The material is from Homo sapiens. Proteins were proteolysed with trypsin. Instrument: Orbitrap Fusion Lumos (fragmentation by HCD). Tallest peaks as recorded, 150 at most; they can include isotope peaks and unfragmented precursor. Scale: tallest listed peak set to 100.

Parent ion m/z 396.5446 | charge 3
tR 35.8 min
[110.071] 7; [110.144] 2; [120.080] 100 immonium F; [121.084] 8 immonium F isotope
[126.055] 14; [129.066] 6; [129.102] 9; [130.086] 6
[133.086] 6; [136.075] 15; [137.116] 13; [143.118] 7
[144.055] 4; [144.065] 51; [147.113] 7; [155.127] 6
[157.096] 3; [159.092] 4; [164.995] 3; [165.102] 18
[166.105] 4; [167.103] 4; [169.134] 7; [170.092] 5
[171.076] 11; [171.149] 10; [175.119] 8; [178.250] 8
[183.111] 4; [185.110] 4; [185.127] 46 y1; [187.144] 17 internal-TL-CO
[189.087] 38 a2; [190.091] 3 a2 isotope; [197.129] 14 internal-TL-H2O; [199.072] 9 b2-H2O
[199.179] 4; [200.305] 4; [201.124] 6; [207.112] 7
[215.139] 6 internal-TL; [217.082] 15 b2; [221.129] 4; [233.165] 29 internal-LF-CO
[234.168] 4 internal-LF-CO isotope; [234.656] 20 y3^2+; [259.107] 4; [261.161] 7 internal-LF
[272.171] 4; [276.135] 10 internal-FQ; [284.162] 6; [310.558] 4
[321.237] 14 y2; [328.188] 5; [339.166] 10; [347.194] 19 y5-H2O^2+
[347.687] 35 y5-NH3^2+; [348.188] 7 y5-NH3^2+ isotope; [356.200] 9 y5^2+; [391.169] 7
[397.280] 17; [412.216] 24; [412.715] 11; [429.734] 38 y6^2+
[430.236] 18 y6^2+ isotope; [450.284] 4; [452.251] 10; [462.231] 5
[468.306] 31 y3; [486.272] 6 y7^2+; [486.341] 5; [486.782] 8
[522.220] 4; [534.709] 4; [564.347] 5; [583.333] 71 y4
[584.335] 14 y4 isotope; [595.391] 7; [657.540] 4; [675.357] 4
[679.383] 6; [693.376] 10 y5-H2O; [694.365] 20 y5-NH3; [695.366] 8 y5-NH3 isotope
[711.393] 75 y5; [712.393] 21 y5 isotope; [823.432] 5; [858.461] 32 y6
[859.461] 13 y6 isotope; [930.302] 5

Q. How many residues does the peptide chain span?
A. The peptide has 9 residues.

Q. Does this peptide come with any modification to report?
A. Yes: a heavy SILAC label on K8 and a heavy SILAC label on R9.

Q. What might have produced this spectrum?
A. DTLFQDFK(+8)R(+10) (0.99)

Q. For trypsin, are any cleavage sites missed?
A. None.

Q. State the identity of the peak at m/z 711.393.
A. What appears at m/z 711.393 is y5, namely the last 5 residues (QDFKR), charge 1+.

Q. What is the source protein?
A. Unconventional myosin-Id (MYO1D, O94832), residues 525 to 533.

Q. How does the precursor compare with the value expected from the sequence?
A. By calculation the m/z is 396.5440, which means an error of +1.5 ppm.